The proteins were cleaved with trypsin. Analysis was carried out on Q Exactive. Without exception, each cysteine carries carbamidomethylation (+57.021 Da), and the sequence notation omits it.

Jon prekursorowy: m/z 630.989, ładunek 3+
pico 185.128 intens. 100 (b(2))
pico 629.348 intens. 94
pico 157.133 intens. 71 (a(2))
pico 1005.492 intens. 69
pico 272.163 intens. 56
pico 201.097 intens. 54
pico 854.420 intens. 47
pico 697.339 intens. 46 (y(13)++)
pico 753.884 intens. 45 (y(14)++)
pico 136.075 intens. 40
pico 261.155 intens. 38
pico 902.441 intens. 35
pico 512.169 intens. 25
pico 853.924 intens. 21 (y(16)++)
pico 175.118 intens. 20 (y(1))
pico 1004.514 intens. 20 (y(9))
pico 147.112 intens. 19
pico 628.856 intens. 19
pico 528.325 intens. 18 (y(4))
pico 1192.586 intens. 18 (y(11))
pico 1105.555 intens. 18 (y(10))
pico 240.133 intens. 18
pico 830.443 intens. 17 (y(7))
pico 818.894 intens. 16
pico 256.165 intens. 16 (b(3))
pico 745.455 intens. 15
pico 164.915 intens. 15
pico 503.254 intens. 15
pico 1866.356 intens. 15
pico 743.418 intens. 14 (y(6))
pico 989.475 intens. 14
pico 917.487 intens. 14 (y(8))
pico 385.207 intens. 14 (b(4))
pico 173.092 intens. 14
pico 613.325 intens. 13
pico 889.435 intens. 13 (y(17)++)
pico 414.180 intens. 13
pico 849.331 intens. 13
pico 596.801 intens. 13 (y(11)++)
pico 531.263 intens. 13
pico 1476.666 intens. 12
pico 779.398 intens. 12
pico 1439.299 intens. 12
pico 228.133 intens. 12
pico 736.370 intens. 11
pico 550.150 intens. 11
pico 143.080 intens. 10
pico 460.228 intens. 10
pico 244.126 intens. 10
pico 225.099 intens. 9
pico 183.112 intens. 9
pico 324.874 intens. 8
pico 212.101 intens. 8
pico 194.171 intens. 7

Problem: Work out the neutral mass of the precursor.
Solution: It is 1889.945 Da, since (m/z − 1.00728) × 3 gives that value.

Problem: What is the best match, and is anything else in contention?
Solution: LAAELNSSTSSSTNQKPR [almost certain, 99%]

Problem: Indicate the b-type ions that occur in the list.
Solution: b2, b3 and b4.

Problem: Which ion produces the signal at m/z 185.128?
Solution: mz=185.128; ion=b(2); description=the first 2 residues (LA), charge 1+